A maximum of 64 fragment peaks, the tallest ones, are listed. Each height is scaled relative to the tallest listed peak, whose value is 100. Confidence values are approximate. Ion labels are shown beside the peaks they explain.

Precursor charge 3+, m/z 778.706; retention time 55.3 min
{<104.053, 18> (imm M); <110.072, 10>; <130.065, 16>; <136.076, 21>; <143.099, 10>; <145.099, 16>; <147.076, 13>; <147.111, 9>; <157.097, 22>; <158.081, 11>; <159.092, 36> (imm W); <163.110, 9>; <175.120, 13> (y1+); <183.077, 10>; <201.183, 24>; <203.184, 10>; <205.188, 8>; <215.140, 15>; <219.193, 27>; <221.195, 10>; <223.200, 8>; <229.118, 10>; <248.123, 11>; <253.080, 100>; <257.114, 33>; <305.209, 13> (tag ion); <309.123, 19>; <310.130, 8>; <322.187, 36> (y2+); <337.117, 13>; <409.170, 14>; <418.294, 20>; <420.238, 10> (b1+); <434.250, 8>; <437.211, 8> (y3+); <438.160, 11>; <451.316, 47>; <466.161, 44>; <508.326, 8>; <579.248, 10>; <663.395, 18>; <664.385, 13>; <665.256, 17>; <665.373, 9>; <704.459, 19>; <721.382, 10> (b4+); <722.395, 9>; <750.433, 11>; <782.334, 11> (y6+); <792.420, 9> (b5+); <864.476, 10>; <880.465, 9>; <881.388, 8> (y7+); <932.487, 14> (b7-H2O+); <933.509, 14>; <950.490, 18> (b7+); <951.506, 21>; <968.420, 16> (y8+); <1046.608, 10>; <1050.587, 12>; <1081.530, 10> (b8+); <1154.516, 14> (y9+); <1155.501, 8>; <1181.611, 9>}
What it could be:
* (itraq8)-DMGLAGTMVWSVETDDFR (prob. 99%)
Mods: an iTRAQ 8-plex tag on the N-terminus; Molecular formula: C94[13C]7H156N25[15N]O33S2; Monoisotopic mass: 2333.0975 Da; Share of listed intensity explained: 23%; Bond coverage: 12 of 17; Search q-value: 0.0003; Protein match: Chitinase (C7M84_014266, A0A3R7LZP9); Organism: Penaeus vannamei; Observed mass: 2333.096 Da; Residues whose order the peaks leave open: M2-L4, G6-T7, E13-D15

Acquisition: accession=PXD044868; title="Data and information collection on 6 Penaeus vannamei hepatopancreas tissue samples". Sample origin: Penaeus vannamei. Sample details: material: hepatopancreas; treatment: white spot syndrome virus infection; time: 12 h post infection. Proteolysis: trypsin. Instrument = Q Exactive HF.